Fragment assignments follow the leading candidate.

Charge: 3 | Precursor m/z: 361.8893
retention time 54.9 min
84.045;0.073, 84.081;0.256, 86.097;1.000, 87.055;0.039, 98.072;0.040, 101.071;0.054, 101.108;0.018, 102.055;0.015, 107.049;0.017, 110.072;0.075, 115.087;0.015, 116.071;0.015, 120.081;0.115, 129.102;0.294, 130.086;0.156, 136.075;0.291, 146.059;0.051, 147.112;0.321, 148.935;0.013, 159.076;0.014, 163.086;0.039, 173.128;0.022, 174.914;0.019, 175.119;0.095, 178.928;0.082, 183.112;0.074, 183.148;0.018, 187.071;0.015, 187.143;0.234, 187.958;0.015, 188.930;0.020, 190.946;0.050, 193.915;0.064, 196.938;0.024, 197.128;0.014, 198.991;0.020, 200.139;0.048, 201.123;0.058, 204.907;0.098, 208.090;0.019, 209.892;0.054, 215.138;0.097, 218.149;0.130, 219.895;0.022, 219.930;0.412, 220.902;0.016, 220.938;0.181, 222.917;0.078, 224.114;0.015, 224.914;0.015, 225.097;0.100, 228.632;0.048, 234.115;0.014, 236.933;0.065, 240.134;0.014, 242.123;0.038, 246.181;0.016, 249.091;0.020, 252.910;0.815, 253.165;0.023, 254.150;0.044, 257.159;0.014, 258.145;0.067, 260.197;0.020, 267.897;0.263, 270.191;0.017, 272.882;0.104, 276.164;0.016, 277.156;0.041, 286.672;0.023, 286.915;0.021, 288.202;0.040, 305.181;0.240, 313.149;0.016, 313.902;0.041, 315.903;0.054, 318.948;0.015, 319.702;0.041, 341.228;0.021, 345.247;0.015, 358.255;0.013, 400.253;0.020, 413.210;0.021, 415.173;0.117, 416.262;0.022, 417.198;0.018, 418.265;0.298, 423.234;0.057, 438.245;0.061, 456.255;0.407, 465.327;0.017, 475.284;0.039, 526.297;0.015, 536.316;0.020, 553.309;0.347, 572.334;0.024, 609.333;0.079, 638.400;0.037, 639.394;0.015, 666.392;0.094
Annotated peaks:
immonium K-NH3: 84.08
immonium L/I: 86.10
immonium K: 101.11
y1-H2O: 129.10
y1-NH3: 130.09
y1: 147.11
y2-H2O: 200.14
y2-NH3: 201.12
y2: 218.15
b4++: 228.63
b2-NH3: 253.17
b2: 270.19
b5++: 277.16
y3: 305.18
b3: 341.23
y4-H2O: 400.25
y4: 418.27
b4-H2O: 438.25
b4: 456.26
b5: 553.31
a6: 638.40
b6: 666.39
ID: LRADPIISAK
Probability correct: 0.99
Precursor mass error: +1.2 ppm
Share of listed intensity explained: 44%
Cleavages seen: 8 of 9
Taxon: Saccharomyces cerevisiae
Measured neutral mass: 1082.646 Da

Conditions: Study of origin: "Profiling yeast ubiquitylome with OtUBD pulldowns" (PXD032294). Taxonomy: Saccharomyces cerevisiae. The study tests an affinity resin built from a high-affinity ubiquitin-binding domain (OtUBD) for enriching ubiquitylated proteins from budding yeast lysates. One experiment compares OtUBD resin with a control resin under native and denaturing lysis. A second compares OtUBD-enriched ubiquitylomes of wild-type yeast with E3 ligase deletion strains (bre1Δ, pib1Δ) by label-free quantitation. The sample: material: whole cell lysate, affinity pulldown eluate; medium: YPD; time: mid-exponential phase. Digestion of the proteins employed trypsin. Instrument used: Q Exactive.